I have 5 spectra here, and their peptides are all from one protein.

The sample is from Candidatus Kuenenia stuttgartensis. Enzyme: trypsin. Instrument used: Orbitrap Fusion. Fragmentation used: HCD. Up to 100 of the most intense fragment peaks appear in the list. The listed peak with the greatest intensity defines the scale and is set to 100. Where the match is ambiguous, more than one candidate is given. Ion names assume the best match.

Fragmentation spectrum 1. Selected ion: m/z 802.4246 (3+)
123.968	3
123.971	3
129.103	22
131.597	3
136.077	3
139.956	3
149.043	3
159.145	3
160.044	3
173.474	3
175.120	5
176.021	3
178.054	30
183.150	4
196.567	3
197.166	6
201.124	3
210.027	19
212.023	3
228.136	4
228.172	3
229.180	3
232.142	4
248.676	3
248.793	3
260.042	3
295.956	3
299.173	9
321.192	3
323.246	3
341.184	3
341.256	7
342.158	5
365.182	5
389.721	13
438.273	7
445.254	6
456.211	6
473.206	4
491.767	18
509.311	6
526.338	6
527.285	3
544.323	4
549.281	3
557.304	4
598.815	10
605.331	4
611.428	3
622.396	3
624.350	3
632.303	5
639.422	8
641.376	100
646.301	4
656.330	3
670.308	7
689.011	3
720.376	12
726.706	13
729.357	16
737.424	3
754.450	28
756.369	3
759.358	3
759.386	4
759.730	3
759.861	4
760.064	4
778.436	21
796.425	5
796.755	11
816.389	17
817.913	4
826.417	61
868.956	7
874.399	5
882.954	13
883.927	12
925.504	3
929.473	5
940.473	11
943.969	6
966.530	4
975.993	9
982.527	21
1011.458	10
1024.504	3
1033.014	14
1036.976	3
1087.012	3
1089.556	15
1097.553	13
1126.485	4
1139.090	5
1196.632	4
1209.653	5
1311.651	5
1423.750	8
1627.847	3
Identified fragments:
175.120	y(1)
228.136	internal-LN
228.172	b(2)
232.142	y(2)
299.173	internal-LNA
321.192	y(6)++
323.246	b(3)-H2O
341.184	internal-PDK
341.256	b(3)
342.158	internal-GFH
389.721	y(7)++
438.273	b(4)-NH3
445.254	y(4)
456.211	internal-DPDK
491.767	y(9)++
509.311	b(5)-NH3
526.338	b(5)
544.323	y(5)
549.281	y(10)++
598.815	y(11)++
605.331	b(11)++
611.428	a(6)
622.396	b(6)-NH3
624.350	y(6)-NH3
639.422	b(6)
641.376	y(6)
656.330	y(12)++
670.308	internal-PDKDVD
689.011	y(19)+++
720.376	y(13)++
726.706	y(20)+++
737.424	b(7)-NH3
754.450	b(7)
759.730	y(21)+++
760.064	y(21)+++ 13C
778.436	y(7)
796.425	p-H2O+++
796.755	p-NH3+++
826.417	y(15)++
882.954	b(16)++
883.927	y(16)++
925.504	y(8)
940.473	y(17)++
966.530	b(9)
975.993	y(18)++
982.527	y(9)
1024.504	y(19)-NH3++
1033.014	y(19)++
1089.556	y(20)++
1097.553	y(10)
1139.090	y(21)++
1196.632	y(11)
1209.653	b(11)
1311.651	y(12)
1423.750	b(13)
1627.847	b(15)
Top hit: KVLNAIDPDKDVDGFHPVNVGR
Match confidence: almost certain, 99%

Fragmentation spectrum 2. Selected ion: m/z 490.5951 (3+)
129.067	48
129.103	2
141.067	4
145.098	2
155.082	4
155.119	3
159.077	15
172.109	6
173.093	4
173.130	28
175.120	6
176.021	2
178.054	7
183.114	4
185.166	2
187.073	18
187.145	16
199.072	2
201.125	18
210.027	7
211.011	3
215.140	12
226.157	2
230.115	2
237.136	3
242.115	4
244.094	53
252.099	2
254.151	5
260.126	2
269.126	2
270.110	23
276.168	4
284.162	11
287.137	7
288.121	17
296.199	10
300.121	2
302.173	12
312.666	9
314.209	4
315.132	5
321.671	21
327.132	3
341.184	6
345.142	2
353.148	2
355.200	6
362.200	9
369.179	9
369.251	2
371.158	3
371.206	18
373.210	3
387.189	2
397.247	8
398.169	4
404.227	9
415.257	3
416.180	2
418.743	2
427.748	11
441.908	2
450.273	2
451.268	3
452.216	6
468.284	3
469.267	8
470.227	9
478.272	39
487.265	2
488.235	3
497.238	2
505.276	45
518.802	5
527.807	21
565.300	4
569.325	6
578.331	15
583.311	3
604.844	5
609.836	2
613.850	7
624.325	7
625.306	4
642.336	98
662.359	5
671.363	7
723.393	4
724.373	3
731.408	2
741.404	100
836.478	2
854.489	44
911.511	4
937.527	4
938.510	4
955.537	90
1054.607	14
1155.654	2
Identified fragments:
129.067	b(2)
145.098	internal-AT-CO
155.082	internal-AT-H2O
159.077	internal-AD-CO
173.093	internal-AT
173.130	internal-TV-CO
175.120	y(1)
183.114	internal-TV-H2O
187.073	internal-AD
187.145	internal-TI-CO
201.125	internal-TV
215.140	internal-TI
230.115	internal-TQ
237.136	internal-VH
244.094	b(3)
270.110	internal-DAT-H2O
276.168	y(2)
284.162	internal-TVT-H2O
287.137	a(4)
288.121	internal-DAT
296.199	internal-VTI-H2O
302.173	internal-TVT
312.666	y(5)-H2O++
314.209	internal-VTI
315.132	b(4)
321.671	y(5)++
362.200	y(6)-H2O++
371.206	y(6)++
373.210	internal-ATVT
387.189	internal-DATV
398.169	b(5)-H2O
404.227	y(3)
415.257	internal-TVTI
416.180	b(5)
418.743	y(7)-H2O++
427.748	y(7)++
451.268	internal-TIVH
469.267	y(8)-H2O++
478.272	y(8)++
487.265	y(4)-H2O
497.238	b(6)-H2O
505.276	y(4)
518.802	y(9)-H2O++
527.807	y(9)++
569.325	y(10)-H2O++
578.331	y(10)++
604.844	y(11)-H2O++
613.850	y(11)++
624.325	y(5)-H2O
625.306	y(5)-NH3
642.336	y(5)
662.359	y(12)-H2O++
671.363	y(12)++
723.393	y(6)-H2O
724.373	y(6)-NH3
741.404	y(6)
836.478	y(7)-H2O
854.489	y(7)
937.527	y(8)-H2O
938.510	y(8)-NH3
955.537	y(8)
1054.607	y(9)
1155.654	y(10)
Top hit: GADATVTIVHTQTR
Match confidence: almost certain, 99%

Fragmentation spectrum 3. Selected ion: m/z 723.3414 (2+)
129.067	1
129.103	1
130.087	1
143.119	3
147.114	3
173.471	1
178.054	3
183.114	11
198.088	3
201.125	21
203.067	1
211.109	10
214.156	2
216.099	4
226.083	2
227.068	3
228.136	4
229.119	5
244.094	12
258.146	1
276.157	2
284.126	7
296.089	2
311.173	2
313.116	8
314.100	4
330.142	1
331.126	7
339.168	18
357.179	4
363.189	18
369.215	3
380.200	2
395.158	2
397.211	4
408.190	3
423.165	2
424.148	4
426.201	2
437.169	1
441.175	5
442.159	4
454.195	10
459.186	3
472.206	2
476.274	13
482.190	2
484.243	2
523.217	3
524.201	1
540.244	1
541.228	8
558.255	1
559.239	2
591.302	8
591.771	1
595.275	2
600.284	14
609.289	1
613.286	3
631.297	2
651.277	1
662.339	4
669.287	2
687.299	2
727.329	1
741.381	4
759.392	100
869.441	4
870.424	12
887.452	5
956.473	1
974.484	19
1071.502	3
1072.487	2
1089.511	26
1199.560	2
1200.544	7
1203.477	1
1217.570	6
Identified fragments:
129.103	y(1)-H2O
130.087	y(1)-NH3
147.114	y(1)
198.088	internal-SQ-H2O
201.125	a(2)
203.067	internal-DS
211.109	b(2)-H2O
216.099	internal-SQ
228.136	internal-VQ
229.119	b(2)
244.094	internal-QD
258.146	y(2)-H2O
276.157	y(2)
284.126	internal-PAD
313.116	internal-QDS-H2O
331.126	internal-QDS
339.168	b(3)-H2O
357.179	b(3)
363.189	y(3)
380.200	y(7)++
397.211	internal-PADI
454.195	b(4)-H2O
459.186	internal-QDSQ
472.206	b(4)
476.274	y(4)
484.243	internal-PADIS
541.228	b(5)-H2O
559.239	b(5)
591.302	y(5)
600.284	y(11)-H2O++
609.289	y(11)++
613.286	internal-PADISE
662.339	y(6)
669.287	b(6)-H2O
687.299	b(6)
741.381	y(7)-H2O
759.392	y(7)
869.441	y(8)-H2O
870.424	y(8)-NH3
887.452	y(8)
956.473	y(9)-H2O
974.484	y(9)
1071.502	y(10)-H2O
1072.487	y(10)-NH3
1089.511	y(10)
1199.560	y(11)-H2O
1200.544	y(11)-NH3
1217.570	y(11)
Top hit: EVQDSQPADISEK
Match confidence: almost certain, 99%

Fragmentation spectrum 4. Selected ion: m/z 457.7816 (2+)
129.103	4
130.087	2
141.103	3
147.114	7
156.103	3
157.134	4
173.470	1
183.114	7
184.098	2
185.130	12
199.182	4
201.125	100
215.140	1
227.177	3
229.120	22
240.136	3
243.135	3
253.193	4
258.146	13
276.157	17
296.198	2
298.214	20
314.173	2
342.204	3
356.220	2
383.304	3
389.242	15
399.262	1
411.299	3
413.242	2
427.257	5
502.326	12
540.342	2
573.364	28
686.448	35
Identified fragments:
129.103	y(1)-H2O
130.087	y(1)-NH3
147.114	y(1)
157.134	internal-LA-CO
185.130	internal-LA
199.182	internal-LL-CO
201.125	a(2)
215.140	internal-IE-CO
227.177	internal-LL
229.120	b(2)
243.135	internal-IE
258.146	y(2)-H2O
276.157	y(2)
298.214	internal-LLA
342.204	b(3)
356.220	internal-LIE
389.242	y(3)
411.299	internal-LLAL
413.242	b(4)
427.257	internal-ALIE
502.326	y(4)
573.364	y(5)
686.448	y(6)
Top hit: DLLALIEK
Match confidence: almost certain, 99%

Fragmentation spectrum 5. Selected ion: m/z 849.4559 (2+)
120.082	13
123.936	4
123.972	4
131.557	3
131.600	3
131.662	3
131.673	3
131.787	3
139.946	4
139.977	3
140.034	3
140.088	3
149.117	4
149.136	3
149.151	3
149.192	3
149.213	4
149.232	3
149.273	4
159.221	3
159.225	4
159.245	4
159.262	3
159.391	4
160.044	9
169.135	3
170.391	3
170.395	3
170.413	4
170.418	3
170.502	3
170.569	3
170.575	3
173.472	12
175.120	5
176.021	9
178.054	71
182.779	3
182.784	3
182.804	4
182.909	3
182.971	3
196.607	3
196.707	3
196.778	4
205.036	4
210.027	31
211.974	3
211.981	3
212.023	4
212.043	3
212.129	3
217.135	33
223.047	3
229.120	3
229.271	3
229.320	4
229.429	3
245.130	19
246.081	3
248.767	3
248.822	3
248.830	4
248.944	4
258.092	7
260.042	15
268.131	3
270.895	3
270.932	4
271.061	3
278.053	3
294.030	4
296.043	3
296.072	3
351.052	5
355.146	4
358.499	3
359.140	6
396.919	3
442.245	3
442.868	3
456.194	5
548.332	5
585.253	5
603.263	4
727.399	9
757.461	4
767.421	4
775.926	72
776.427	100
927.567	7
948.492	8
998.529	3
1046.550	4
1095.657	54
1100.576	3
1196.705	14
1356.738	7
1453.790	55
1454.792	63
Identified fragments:
120.082	immonium F
175.120	y(1)
217.135	a(2)
245.130	b(2)
355.146	internal-PPC[Carbamidomethyl]
359.140	internal-PC[Carbamidomethyl]T
456.194	internal-PPC[Carbamidomethyl]T
548.332	y(10)++
585.253	b(5)-H2O
603.263	b(5)
727.399	y(13)++
757.461	y(6)
775.926	y(14)++
776.427	y(14)++ 13C
927.567	y(8)
1095.657	y(10)
1196.705	y(11)
1356.738	y(12)
1453.790	y(13)
1454.792	y(13) 13C
Top hit: FPPC[Carbamidomethyl]TPAGIQELIVR
Match confidence: almost certain, 99%

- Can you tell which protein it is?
  Bifunctional protein FolD (folD, Q1Q648, Kuenenia stuttgartiensis).

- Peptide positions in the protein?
  EVQDSQPADISEK (65-77), DLLALIEK (78-85), KVLNAIDPDKDVDGFHPVNVGR (109-130), FPPCTPAGIQELIVR (140-154), GADATVTIVHTQTR (187-200).

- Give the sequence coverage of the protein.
  covered=72; length=303 residues; coverage=24%